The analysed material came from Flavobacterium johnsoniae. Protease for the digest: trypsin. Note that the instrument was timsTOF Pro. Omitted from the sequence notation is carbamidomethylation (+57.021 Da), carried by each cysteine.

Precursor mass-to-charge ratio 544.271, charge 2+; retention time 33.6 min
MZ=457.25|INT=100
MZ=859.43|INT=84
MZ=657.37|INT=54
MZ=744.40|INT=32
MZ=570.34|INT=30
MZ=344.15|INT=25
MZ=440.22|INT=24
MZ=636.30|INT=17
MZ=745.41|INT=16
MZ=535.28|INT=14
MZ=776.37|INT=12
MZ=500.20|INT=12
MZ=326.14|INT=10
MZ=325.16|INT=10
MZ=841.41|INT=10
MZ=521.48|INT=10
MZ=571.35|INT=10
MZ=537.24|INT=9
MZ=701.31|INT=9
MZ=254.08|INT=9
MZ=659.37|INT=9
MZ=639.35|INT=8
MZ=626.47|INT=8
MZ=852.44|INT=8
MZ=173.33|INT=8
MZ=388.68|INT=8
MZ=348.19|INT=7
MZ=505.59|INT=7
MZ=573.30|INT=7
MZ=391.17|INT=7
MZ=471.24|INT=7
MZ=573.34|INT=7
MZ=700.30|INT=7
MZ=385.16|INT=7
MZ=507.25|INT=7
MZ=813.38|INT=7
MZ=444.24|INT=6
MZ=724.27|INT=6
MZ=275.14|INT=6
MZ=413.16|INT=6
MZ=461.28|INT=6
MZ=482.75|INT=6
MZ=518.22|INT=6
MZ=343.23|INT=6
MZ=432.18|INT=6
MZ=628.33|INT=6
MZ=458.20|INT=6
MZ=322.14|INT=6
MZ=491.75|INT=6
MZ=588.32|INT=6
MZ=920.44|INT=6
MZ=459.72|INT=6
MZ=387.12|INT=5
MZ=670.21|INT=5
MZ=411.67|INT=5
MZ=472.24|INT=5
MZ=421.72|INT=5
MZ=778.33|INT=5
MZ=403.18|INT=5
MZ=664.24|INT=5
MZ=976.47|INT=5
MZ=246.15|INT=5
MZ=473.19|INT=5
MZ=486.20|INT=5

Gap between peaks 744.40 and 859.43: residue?
The gap amounts to 115.03; the matching residue is aspartate (D) at residue mass 115.03.

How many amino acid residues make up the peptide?
Number of residues: 10.

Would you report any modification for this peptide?
Modifications to report: none.

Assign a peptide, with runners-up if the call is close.
  DLDSSLPNAR (99%)

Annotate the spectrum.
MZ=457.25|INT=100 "y4"
MZ=859.43|INT=84 "y8"
MZ=657.37|INT=54 "y6"
MZ=744.40|INT=32 "y7"
MZ=570.34|INT=30 "y5"
MZ=344.15|INT=25 "b3"
MZ=440.22|INT=24 "y4-NH3"
MZ=636.30|INT=17 "unassigned"
MZ=745.41|INT=16 "unassigned"
MZ=535.28|INT=14 "parent-H2O(2+)"
MZ=776.37|INT=12 "unassigned"
MZ=500.20|INT=12 "b5-H2O"
MZ=326.14|INT=10 "b3-H2O"
MZ=325.16|INT=10 "unassigned"
MZ=841.41|INT=10 "y8-H2O"
MZ=521.48|INT=10 "unassigned"
MZ=571.35|INT=10 "unassigned"
MZ=537.24|INT=9 "unassigned"
MZ=701.31|INT=9 "unassigned"
MZ=254.08|INT=9 "unassigned"
MZ=659.37|INT=9 "unassigned"
MZ=639.35|INT=8 "y6-H2O"
MZ=626.47|INT=8 "unassigned"
MZ=852.44|INT=8 "unassigned"
MZ=173.33|INT=8 "unassigned"
MZ=388.68|INT=8 "unassigned"
MZ=348.19|INT=7 "unassigned"
MZ=505.59|INT=7 "unassigned"
MZ=573.30|INT=7 "unassigned"
MZ=391.17|INT=7 "unassigned"
MZ=471.24|INT=7 "unassigned"
MZ=573.34|INT=7 "unassigned"
MZ=700.30|INT=7 "unassigned"
MZ=385.16|INT=7 "unassigned"
MZ=507.25|INT=7 "unassigned"
MZ=813.38|INT=7 "unassigned"
MZ=444.24|INT=6 "unassigned"
MZ=724.27|INT=6 "unassigned"
MZ=275.14|INT=6 "unassigned"
MZ=413.16|INT=6 "b4-H2O"
MZ=461.28|INT=6 "unassigned"
MZ=482.75|INT=6 "unassigned"
MZ=518.22|INT=6 "b5"
MZ=343.23|INT=6 "unassigned"
MZ=432.18|INT=6 "unassigned"
MZ=628.33|INT=6 "unassigned"
MZ=458.20|INT=6 "unassigned"
MZ=322.14|INT=6 "unassigned"
MZ=491.75|INT=6 "unassigned"
MZ=588.32|INT=6 "unassigned"
MZ=920.44|INT=6 "unassigned"
MZ=459.72|INT=6 "unassigned"
MZ=387.12|INT=5 "unassigned"
MZ=670.21|INT=5 "unassigned"
MZ=411.67|INT=5 "unassigned"
MZ=472.24|INT=5 "unassigned"
MZ=421.72|INT=5 "unassigned"
MZ=778.33|INT=5 "unassigned"
MZ=403.18|INT=5 "int. LDSS"
MZ=664.24|INT=5 "unassigned"
MZ=976.47|INT=5 "unassigned"
MZ=246.15|INT=5 "y2"
MZ=473.19|INT=5 "unassigned"
MZ=486.20|INT=5 "unassigned"

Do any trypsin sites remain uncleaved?
None.

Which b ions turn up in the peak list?
b3 and b5.